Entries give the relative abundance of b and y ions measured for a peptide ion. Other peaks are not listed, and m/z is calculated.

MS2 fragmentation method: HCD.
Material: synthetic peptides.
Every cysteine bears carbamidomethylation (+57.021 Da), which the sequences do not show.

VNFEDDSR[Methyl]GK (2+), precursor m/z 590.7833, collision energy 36
1081.491;17 (y9)
967.448;88 (y8)
820.380;100 (y7)
691.337;94 (y6)
576.310;42 (y5)
541.249;21 (y9^2)
489.220;11 (b8^2)
484.228;35 (y8^2)
461.283;67 (y4)
410.693;13 (y7^2)
361.187;10 (b3)
346.172;5 (y6^2)
214.119;81 (b2)

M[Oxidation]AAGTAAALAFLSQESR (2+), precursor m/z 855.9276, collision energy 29
1492.775;20 (y15)
1421.738;55 (y14)
1364.717;25 (y13)
1263.669;51 (y12)
1192.632;96 (y11)
1121.595;84 (y10)
1050.558;69 (y9)
937.474;100 (y8)
866.437;62 (y7)
719.368;43 (y6)
661.297;7 (b8)
606.284;39 (y5)
590.260;8 (b7)
519.252;8 (y4)
448.186;8 (b5)
290.117;37 (b3)
262.151;6 (y2)
219.080;58 (b2)
175.119;4 (y1)

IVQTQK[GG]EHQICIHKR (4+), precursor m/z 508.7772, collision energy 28
910.471;4 (y13^2)
846.442;48 (y12^2)
826.472;10 (y6)
796.914;5 (b12^2)
795.918;14 (y11^2)
731.888;19 (y10^2)
713.388;13 (y5)
640.339;72 (y14^3)
610.819;16 (y9^2)
607.316;100 (y13^3)
603.815;4 (b9^2)
564.630;85 (y12^3)
546.298;22 (y8^2)
531.612;3 (b12^3)
530.948;5 (y11^3)
488.261;9 (y10^3)
477.769;7 (y7^2)
440.273;7 (y3)
413.739;6 (y6^2)
357.197;4 (y5^2)
341.218;9 (b3)
213.160;51 (b2)
175.119;13 (y1)

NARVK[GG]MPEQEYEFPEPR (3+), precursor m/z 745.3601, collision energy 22
1420.638;8 (y11)
1323.585;5 (y10)
1297.632;5 (b10)
1194.543;26 (y9)
1168.589;7 (b9)
1066.484;51 (y8)
1040.531;31 (b8)
1024.997;6 (y15^2)
981.954;32 (b15^2)
937.441;94 (y7)
917.433;4 (b14^2)
868.907;77 (b13^2)
814.435;80 (b6)
795.372;79 (b12^2)
776.343;27 (y12^2)
774.378;74 (y6)
730.851;65 (b11^2)
710.823;92 (y11^2)
683.395;18 (b5)
649.320;99 (b10^2)
645.336;82 (y5)
597.775;13 (y9^2)
584.798;60 (b9^2)
520.769;42 (b8^2)
498.267;100 (y4)
456.248;9 (b7^2)
441.257;11 (b4)
407.721;14 (b6^2)
401.214;5 (y3)
342.188;9 (b3)
323.171;5 (y5^2)
272.172;45 (y2)
249.637;3 (y4^2)

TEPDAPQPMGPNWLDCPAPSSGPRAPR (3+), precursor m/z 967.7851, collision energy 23
1336.129;31 (y25^2)
1315.592;3 (b25^2)
1287.602;9 (y24^2)
1252.621;9 (y12)
1230.089;11 (y23^2)
1194.570;97 (y22^2)
1146.044;6 (y21^2)
1082.015;86 (y20^2)
1033.488;3 (y19^2)
967.968;100 (y18^2)
939.457;11 (y17^2)
739.326;6 (b7)
626.814;20 (y12^2)
546.799;3 (y11^2)
514.214;29 (b5)
462.754;3 (y9^2)
231.098;23 (b2)
175.119;6 (y1)

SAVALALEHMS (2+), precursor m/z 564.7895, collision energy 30
970.503;21 (y9)
892.489;3 (b9)
871.434;94 (y8)
800.397;71 (y7)
755.430;2 (b8)
687.313;100 (y6)
626.387;1 (b7)
616.276;44 (y5)
513.303;9 (b6)
503.192;29 (y4)
485.755;3 (y9^2)
442.266;16 (b5)
400.702;7 (y7^2)
374.149;65 (y3)
329.182;59 (b4)
258.145;98 (b3)
237.090;6 (y2)
159.076;63 (b2)
106.050;3 (y1)

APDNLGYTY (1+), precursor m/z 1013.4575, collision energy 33
942.420;8 (y8)
832.384;11 (b8)
731.336;16 (b7)
568.273;27 (b6)
511.251;69 (b5)
446.192;7 (y3)
398.167;100 (b4)
284.124;24 (b3)
283.129;20 (y2)
169.097;17 (b2)